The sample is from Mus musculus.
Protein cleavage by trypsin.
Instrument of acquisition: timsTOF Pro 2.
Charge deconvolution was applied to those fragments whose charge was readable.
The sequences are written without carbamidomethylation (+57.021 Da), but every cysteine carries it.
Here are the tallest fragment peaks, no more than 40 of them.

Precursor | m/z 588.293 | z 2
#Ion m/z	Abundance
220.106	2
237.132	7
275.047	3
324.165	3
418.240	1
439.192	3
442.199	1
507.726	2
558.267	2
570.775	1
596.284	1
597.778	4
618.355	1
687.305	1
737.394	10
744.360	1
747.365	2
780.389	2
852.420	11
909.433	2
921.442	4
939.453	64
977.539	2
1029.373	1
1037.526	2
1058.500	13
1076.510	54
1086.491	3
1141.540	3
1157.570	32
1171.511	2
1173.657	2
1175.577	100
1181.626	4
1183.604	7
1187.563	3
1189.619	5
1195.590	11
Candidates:
1) VHSDFTAAATR	0.99
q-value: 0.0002
From protein: Clustered mitochondria protein homolog (Cluh, Q5SW19)
Measured neutral mass: 1174.571 Da
Fragment assignments:
m/z 418.240: y4
m/z 737.394: y7
m/z 852.420: y8
m/z 939.453: y9
m/z 1076.510: y10
m/z 237.132: b2
m/z 324.165: b3
m/z 439.192: b4
m/z 687.305: b6
m/z 921.442: y9-H2O
m/z 1058.500: y10-H2O
m/z 1175.577: prec